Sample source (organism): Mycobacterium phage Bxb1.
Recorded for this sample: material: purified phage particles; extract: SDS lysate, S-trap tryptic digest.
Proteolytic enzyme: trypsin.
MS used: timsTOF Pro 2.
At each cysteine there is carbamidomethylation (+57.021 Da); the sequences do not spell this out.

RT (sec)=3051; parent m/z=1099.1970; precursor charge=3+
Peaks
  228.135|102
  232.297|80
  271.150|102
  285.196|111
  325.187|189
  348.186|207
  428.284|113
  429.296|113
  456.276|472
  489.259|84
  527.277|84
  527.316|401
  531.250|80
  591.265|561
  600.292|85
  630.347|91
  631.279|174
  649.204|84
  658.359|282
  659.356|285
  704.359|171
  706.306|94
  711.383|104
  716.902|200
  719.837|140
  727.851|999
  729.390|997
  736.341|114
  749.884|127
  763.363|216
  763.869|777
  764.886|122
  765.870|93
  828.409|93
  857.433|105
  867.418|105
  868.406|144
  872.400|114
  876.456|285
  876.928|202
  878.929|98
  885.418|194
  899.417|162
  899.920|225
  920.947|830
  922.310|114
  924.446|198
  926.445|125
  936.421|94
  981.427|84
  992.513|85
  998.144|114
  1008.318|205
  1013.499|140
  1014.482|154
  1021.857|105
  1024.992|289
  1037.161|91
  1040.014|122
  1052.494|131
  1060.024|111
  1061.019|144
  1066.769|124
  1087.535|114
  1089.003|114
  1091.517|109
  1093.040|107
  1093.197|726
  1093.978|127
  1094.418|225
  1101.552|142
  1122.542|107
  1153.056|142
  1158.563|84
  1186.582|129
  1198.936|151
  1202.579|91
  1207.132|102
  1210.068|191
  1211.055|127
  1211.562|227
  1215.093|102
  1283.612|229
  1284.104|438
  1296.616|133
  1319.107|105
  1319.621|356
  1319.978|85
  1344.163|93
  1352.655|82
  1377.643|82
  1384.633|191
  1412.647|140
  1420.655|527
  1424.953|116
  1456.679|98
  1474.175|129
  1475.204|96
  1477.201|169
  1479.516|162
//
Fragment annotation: y3 (348.186) | y5 (591.265) | y6 (704.359) | y7 (867.418) | y8 (924.446) | y9 (1052.494) | y10++ (600.292) | y13++ (727.851) | y14++ (763.363) | y17++ (899.920) | y19++ (1024.992) | y22++ (1153.056) | y24++ (1284.104) | y25++ (1319.621) | y27++ (1420.655) | y28++ (1477.201) | b5 (456.276) | b6 (527.316) | b7 (658.359) | b8 (729.390) | b9 (876.456) | b17++ (828.409) | b21++ (1013.499) | b23++ (1122.542) | b24++ (1186.582) | b25++ (1215.093) | b26++ (1296.616) | b4-H2O (325.187) | b8-H2O (711.383) | b11-H2O (1087.535) | b12-H2O (1158.563) | b18-H2O++ (876.928) | b22-H2O++ (1040.014) | b27-H2O++ (1344.163) | p-H2O+++ (1093.197)
Likeliest peptide: VATAIAMAFDNAALHGTN[Deamidated]APSAFQGYLDQSNK
Reliability: 85%
Next best: VATAIAMAFDN[Deamidated]AALHGTNAPSAFQGYLDQSNK, 5%
Localization is not certain.
PTMs: deamidation on N18
Elemental formula: C144H219N39O48S
Mass error: +2.3 ppm
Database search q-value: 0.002
Organism: Mycobacterium phage